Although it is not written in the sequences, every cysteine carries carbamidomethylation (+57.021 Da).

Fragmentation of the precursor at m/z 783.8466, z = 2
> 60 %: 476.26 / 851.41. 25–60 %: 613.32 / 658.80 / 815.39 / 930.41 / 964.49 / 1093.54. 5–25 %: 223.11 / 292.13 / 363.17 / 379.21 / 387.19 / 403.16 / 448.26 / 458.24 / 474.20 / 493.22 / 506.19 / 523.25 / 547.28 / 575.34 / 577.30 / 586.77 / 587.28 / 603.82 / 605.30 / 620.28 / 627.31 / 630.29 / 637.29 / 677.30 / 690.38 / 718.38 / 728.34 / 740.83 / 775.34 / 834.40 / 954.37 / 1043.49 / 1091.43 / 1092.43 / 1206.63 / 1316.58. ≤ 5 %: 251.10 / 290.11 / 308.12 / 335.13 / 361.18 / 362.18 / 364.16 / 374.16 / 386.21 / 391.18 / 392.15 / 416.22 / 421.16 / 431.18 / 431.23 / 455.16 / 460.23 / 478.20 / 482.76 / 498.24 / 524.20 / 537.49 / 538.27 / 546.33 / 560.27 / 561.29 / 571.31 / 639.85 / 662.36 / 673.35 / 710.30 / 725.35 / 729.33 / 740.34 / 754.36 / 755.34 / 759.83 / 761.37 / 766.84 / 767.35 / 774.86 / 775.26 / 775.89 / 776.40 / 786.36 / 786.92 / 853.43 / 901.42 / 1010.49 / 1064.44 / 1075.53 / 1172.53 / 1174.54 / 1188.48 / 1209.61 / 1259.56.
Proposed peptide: SYGSELDSDHPGFR
Confidence in the match: 99%
Modified residues: none
Chemical formula: C67H95N19O25
Calculated mass: 1565.6746 Da
Mass error: +2.5 ppm
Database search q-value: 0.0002
Observed mass: 1565.679 Da
Peptide ends: one end was not made by the enzyme
Matched peaks:
- 223.11: a2+
- 251.10: b2+
- 290.11: b3-H2O+
- 308.12: b3+
- 362.18: y3-NH3+
- 379.21: y3+
- 387.19: GSEL internal
- 431.18: LDSD internal
- 476.26: y4+
- 506.19: b5-H2O+
- 524.20: b5+
- 586.77: y10++
- 613.32: y5+
- 630.29: y11++
- 637.29: b6+
- 658.80: y12++
- 728.34: y6+
- 775.34: precursor-NH3++
- 815.39: y7+
- 930.41: y8+
- 954.37: b9+
- 1043.49: y9+
- 1091.43: b10+
- 1092.43: b10+ iso1
- 1172.53: y10+
- 1188.48: b11+
- 1259.56: y11+
- 1316.58: y12+

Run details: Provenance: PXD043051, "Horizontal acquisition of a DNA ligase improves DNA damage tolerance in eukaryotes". Taxonomy: Adineta vaga. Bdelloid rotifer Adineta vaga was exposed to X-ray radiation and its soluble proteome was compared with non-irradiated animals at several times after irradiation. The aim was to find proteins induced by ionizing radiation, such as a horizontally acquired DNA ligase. Experimental condition: material: whole animal soluble protein extract. The sample was digested using trypsin. The spectra were recorded on timsTOF Pro.